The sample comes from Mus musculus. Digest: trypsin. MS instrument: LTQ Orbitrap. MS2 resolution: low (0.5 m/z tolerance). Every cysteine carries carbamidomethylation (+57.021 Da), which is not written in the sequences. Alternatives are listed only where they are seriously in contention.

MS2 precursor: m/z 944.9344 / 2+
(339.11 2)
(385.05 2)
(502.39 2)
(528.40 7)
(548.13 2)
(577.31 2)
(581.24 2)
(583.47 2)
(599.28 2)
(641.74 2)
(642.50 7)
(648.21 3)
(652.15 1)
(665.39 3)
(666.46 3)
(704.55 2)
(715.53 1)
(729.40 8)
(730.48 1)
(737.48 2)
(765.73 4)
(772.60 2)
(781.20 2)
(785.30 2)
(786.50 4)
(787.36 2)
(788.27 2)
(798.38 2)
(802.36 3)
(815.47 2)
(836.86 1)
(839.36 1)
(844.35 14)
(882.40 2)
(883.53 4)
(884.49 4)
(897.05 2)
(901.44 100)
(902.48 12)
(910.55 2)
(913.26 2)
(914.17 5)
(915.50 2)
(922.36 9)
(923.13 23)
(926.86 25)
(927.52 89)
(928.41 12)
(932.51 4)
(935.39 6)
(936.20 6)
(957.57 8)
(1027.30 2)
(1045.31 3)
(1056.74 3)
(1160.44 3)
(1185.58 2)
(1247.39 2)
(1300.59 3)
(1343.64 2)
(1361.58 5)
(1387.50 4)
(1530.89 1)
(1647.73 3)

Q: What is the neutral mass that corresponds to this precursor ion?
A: 1887.854 Da [(m/z − 1.00728) × 2].

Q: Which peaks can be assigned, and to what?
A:
528.40,y4
642.50,y5
729.40,y6
844.35,y7
957.57,y8
1056.74,y9
1185.58,y10
1300.59,y11
1387.50,y12
1647.73,y14
932.51,b8
1045.31,b9
1160.44,b10
1247.39,b11
1361.58,b12
915.50,b8-17
936.20,precursor-18^2
730.48,y6+i

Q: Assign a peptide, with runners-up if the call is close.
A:
  IQEMSDEVLDSNPYSR(+6): 99%